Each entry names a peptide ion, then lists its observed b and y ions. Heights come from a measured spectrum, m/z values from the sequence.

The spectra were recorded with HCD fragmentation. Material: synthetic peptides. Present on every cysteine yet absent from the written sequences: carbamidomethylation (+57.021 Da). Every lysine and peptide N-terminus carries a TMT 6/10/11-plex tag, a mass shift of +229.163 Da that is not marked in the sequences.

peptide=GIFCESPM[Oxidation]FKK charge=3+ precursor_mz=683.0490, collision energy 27
287.192 21 b1
367.270 13 y2²⁺
376.276 42 y1
400.276 51 b2
440.805 33 y3²⁺
547.344 23 b3
562.849 100 y5²⁺
606.365 92 y6²⁺
670.886 13 y7²⁺
707.375 18 b4
733.534 17 y2
750.901 12 y8²⁺
824.436 37 y9²⁺
836.417 64 b5
880.978 7 y10²⁺
923.449 37 b6

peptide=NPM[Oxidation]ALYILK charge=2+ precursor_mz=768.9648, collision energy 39
344.213 100 b1
376.276 44 y1
441.266 6 b2
489.360 40 y2
588.301 4 b3
597.362 3 y8²⁺
602.444 26 y3
659.338 5 b4
765.507 26 y4
772.422 5 b5
878.591 10 y5
935.486 4 b6
949.628 12 y6
1048.570 1 b7
1193.717 3 y8

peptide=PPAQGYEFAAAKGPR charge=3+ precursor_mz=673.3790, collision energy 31
175.119 17 y1
272.172 9 y2
327.223 5 b1
329.193 11 y3
343.729 4 y4²⁺
379.248 5 y5²⁺
414.766 6 y6²⁺
450.285 6 y7²⁺
495.313 13 b3
523.819 47 y8²⁺
588.340 8 y9²⁺
623.371 20 b4
669.872 6 y10²⁺
680.393 28 b5
686.451 6 y4
698.383 12 y11²⁺
757.488 13 y5
762.412 12 y12²⁺
797.931 9 y13²⁺
828.525 16 y6
843.456 14 b6
845.472 28 b12²⁺
846.457 100 y14²⁺
873.983 14 b13²⁺
899.562 15 y7
922.509 22 b14²⁺
972.499 49 b7
1046.631 14 y8
1119.567 6 b8
1175.673 9 y9
1190.604 10 b9
1395.758 7 y11
1691.907 8 y14

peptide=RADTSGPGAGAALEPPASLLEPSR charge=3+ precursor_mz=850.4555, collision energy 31
286.671 3 b3²⁺
359.204 8 y3
485.272 4 y9²⁺
486.259 2 b8²⁺
488.246 2 y4
521.778 5 b9²⁺
533.798 72 y10²⁺
550.288 10 b10²⁺
572.335 4 b3
585.807 25 b11²⁺
601.330 1 y5
621.325 50 b12²⁺
677.867 33 b13²⁺
714.414 1 y6
742.389 100 b14²⁺
790.915 7 b15²⁺
801.446 4 y7
969.536 14 y9
1066.589 65 y10
1096.081 2 b21²⁺
1099.569 1 b10
1170.606 2 b11
1195.632 13 y11
1241.644 6 b12
1308.716 6 y12
1354.728 3 b13
1379.753 1 y13
1483.770 19 b14
1507.812 1 y15

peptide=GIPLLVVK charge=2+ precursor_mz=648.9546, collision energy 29
287.192 7 b1
376.276 16 y1
400.276 89 b2
449.320 3 y6²⁺
475.344 16 y2
497.328 2 b3
505.862 2 y7²⁺
574.413 12 y3
610.413 7 b4
687.497 9 y4
723.497 11 b5
800.581 3 y5
822.565 14 b6
897.633 100 y6
921.633 9 b7
1010.718 2 y7